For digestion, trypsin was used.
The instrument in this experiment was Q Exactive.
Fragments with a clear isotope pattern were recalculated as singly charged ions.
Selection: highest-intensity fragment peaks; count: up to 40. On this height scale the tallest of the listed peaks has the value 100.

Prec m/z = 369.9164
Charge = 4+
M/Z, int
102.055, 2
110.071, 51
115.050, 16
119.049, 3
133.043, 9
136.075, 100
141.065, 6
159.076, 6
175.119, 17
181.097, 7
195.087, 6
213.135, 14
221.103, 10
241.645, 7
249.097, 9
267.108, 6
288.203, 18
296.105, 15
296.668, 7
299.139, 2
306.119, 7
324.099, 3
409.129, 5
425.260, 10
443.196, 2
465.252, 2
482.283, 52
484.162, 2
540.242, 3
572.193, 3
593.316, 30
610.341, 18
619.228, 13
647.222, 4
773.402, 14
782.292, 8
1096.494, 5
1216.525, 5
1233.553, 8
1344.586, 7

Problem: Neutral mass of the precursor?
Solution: Mass (neutral) 1475.636 Da, computed as (m/z − 1.00728) × 4.

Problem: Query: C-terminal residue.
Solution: R = arginine.

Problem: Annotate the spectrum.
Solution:
- 175.119: y1+
- 288.203: y2+
- 425.260: y3+
- 213.135: y3++
- 482.283: y4+
- 241.645: y4++
- 610.341: y5+
- 773.402: y6+
- 1096.494: y8+
- 1233.553: y9+
- 115.050: b2+
- 465.252: y4-NH3+
- 593.316: y5-NH3+
- 540.242: y8-NH3++
- 1216.525: y9-NH3+
- 1344.586: y10-H2O+
- 195.087: internal-GH
- 249.097: internal-EH-H2O
- 267.108: internal-EH
- 296.105: internal-C(cam)Y-CO
- 324.099: internal-C(cam)Y
- 484.162: internal-GEHC(cam)
- 102.055: Imm-E
- 110.071: Imm-H
- 133.043: Imm-C(cam)
- 136.075: Imm-Y

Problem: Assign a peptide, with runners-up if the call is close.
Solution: GGEHC(cam)YYQGHIR
Conf.: secure
Runners-up: none in contention

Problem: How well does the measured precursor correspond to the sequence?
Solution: The calculated value is m/z 369.9164, and the resulting error is 0.0 ppm.